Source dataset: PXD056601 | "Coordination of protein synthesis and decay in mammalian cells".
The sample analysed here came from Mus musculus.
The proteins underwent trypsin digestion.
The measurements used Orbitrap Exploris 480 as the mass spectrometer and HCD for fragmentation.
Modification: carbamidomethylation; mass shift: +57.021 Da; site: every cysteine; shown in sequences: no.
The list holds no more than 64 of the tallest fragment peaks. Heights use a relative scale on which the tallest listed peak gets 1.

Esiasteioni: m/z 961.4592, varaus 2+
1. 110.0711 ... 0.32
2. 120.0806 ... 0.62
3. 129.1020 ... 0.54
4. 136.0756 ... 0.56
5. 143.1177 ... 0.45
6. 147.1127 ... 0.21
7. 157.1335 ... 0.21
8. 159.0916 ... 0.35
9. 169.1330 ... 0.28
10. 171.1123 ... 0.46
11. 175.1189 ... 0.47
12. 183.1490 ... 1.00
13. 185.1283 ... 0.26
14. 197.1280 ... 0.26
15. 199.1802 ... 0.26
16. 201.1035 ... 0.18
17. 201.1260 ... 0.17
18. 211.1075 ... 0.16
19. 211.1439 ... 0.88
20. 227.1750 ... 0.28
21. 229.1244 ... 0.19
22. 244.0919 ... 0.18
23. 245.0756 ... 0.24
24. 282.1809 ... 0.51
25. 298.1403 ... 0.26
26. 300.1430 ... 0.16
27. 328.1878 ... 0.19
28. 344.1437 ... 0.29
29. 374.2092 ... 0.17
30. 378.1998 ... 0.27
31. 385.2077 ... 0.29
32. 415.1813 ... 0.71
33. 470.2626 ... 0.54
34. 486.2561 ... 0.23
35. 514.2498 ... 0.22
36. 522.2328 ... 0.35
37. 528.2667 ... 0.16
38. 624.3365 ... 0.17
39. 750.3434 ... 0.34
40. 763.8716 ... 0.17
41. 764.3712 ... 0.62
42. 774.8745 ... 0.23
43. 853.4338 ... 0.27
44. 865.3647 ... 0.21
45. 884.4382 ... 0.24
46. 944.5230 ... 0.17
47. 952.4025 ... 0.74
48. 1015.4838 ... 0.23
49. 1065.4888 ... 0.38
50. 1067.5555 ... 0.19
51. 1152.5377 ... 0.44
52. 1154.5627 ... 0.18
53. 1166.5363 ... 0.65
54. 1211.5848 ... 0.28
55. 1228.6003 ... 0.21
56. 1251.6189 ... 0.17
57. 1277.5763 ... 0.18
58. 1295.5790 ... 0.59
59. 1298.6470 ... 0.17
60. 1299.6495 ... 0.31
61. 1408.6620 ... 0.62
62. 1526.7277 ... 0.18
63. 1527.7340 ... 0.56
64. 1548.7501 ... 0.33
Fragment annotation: y1 (175.1189), y4 (522.2328), y6 (750.3434), y7 (865.3647), y8 (952.4025), y9 (1065.4888), y10 (1166.5363), y11 (1295.5790), y12 (1408.6620), b2 (171.1123), b4 (415.1813), b5 (514.2498), y11-H2O (1277.5763), b11-H2O (1154.5627), a2 (143.1177), a5 (486.2561), internal DVL (328.1878), internal VED (344.1437)
Proposed peptide: AVEDVLETLSDIDEMSR (confidence 99%)
PTMs: none; Monoisotopic mass: 1920.8986 Da; Matched intensity: 33%; Cleavages seen: 11 of 16; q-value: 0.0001; Source protein: Integrator complex subunit 1 (Ints1, Q6P4S8); Position in protein: 2064-2080